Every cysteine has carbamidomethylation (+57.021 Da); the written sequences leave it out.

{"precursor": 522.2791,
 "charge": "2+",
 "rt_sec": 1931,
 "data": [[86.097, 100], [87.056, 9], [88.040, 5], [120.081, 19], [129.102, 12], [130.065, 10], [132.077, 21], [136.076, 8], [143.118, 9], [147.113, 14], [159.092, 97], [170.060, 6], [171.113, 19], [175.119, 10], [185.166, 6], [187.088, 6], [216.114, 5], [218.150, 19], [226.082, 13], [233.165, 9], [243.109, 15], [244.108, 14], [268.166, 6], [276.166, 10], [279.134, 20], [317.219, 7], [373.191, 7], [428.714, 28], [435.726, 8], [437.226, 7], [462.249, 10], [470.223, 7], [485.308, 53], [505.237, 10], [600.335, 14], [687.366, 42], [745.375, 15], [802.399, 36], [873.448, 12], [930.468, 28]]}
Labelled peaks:
mz,ion
86.097,Imm-L/I
88.040,Imm-D
129.102,y1-H2O
143.118,a2
147.113,y1
159.092,Imm-W
171.113,b2
216.114,internal GW-CO
218.150,y2
244.108,internal GW
268.166,internal PAV
317.219,y3
428.714,y8-NH3^2
437.226,y8^2
485.308,y5
600.335,y6
687.366,y7
873.448,y8
930.468,y9
Interpretation: LGWSDPAVAK
Confidence in the match: 99%
Calculated monoisotopic mass: 1042.5447 Da | Bond coverage: 8 of 9 | Source protein: Ketoreductase domain-containing protein (PSYICH_LOCUS8297, A0A9P0CQE6) | Species: Psylliodes chrysocephalus | Neutral mass: 1042.544 Da | Residues the ladder does not order: P6-A7

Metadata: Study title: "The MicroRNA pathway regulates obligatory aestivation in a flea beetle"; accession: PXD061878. Material from Psylliodes chrysocephalus was analysed. Sample conditions: material: whole body, adult females (pool of 4). Digest: trypsin. The mass spectrometer used was Q Exactive, with HCD as the fragmentation method.